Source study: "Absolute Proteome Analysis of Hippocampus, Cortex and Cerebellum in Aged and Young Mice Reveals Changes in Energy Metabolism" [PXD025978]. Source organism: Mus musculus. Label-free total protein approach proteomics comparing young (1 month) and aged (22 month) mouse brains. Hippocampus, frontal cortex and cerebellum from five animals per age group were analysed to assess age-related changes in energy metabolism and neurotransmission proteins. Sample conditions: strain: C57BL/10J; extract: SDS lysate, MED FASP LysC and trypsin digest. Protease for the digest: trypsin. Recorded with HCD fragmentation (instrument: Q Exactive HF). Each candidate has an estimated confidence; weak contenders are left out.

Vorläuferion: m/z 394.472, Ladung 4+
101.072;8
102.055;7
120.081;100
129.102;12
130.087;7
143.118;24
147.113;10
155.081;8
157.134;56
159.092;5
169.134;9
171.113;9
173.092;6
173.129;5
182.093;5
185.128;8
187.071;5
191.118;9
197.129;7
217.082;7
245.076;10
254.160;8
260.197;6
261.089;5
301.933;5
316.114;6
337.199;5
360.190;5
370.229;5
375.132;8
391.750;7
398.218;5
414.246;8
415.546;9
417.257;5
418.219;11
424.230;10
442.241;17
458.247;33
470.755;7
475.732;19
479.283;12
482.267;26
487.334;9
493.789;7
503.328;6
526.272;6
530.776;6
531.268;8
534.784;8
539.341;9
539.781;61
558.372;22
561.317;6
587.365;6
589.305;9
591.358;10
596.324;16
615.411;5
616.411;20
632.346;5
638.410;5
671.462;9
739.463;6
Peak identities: 147.11 (y1) | 260.20 (y2) | 487.33 (y4) | 558.37 (y5) | 671.46 (y6) | 493.79 (y9^2+) | 254.16 (b2) | 442.24 (b4) | 589.31 (b5) | 129.10 (y1-18) | 130.09 (y1-17) | 391.75 (y7-18^2+) | 337.20 (b3-18) | 424.23 (b4-18) | 414.25 (a4) | 561.32 (a5) | 316.11 (int. ADE) | 102.06 (imm. E) | 120.08 (imm. F)
Proposed peptide: RPTSFADELAARIK
Conf.: 99%
Formula: C69H115N21O21 | Calculated monoisotopic mass: 1573.8576 Da | Bond coverage: 8 of 13 | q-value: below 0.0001 | Protein: WASH complex subunit 2 (Washc2, Q6PGL7) | Stretches of unproven order: R1-P2, T3-S4, A6-E8, A11-R12